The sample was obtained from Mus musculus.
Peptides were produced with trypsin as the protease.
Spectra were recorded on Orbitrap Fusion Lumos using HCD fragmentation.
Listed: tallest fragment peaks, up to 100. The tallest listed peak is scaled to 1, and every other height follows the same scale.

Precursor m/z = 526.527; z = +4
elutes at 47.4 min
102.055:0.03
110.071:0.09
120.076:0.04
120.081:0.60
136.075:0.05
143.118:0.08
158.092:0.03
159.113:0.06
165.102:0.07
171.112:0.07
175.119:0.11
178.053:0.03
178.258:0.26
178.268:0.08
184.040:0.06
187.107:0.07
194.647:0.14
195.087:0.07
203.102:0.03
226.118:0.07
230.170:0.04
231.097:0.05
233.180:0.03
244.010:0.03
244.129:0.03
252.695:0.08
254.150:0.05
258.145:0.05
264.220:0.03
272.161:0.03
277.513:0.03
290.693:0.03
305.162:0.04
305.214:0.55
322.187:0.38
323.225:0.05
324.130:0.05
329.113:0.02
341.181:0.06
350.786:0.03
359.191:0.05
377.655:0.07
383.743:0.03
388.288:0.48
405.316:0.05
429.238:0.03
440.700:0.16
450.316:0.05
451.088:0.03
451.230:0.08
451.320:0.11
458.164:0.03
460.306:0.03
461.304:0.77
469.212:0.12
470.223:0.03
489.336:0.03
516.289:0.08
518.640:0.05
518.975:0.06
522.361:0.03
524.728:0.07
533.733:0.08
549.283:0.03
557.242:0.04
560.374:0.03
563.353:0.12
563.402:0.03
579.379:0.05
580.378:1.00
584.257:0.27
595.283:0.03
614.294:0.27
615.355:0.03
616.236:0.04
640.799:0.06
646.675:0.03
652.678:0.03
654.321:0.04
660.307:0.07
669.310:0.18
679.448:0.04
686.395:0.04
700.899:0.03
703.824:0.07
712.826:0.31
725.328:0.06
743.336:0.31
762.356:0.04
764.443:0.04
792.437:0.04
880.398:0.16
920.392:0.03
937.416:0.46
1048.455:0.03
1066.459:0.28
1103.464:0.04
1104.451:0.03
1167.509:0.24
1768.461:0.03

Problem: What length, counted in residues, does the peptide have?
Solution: 15 residues in total.

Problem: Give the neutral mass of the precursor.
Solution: 2102.079 Da, found by subtracting 1.00728 from the m/z and multiplying the difference by 4.

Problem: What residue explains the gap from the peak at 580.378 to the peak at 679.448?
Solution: Spacing 99.070 -> valine (V), residue mass 99.068.

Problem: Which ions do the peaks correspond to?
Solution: 102.055 (imm. E) | 110.071 (imm. H) | 120.081 (imm. F) | 136.075 (imm. Y) | 143.118 (internal GL-CO) | 158.092 (y1-NH3) | 159.113 (internal VS-CO) | 171.112 (internal GL) | 175.119 (y1) | 187.107 (internal VS) | 195.087 (internal GH) | 203.102 (internal TE-CO) | 226.118 (y3++) | 231.097 (internal TE) | 244.129 (internal VSG) | 254.150 (internal GLT-H2O) | 258.145 (internal SGL) | 272.161 (internal GLT) | 290.693 (b2++) | 305.162 (y2-NH3) | 305.214 (cleaved tag) | 322.187 (y2) | 324.130 (internal EGH) | 359.191 (internal SGLT) | 383.743 (b4++) | 440.700 (y6++) | 451.230 (y3) | 469.212 (y7++) | 524.728 (y8-H2O++) | 533.733 (y8++) | 563.353 (b2-NH3) | 580.378 (b2) | 584.257 (y9++) | 614.294 (y4) | 640.799 (y10++) | 652.678 (y14+++) | 660.307 (y11-H2O++) | 669.310 (y11++) | 679.448 (b3) | 703.824 (y12-H2O++) | 712.826 (y12++) | 725.328 (y5-H2O) | 743.336 (y5) | 762.356 (y13++) | 880.398 (y6) | 920.392 (y7-NH3) | 937.416 (y7) | 1048.455 (y8-H2O) | 1066.459 (y8) | 1167.509 (y9)

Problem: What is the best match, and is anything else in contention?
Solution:
- FK(tmtpro)VSGLTEGHEYEFR: secure, 99%

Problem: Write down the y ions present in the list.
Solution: y1, y2, y3, y4, y5, y6, y7, y8, y9, y10, y11, y12, y13 and y14.

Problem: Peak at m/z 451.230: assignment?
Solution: Ion y3 is the peak at m/z 451.230: the last 3 residues (EFR), charge 1+.

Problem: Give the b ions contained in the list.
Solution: b2, b3 and b4.

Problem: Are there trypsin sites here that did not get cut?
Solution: Count: 1. Location: after K2.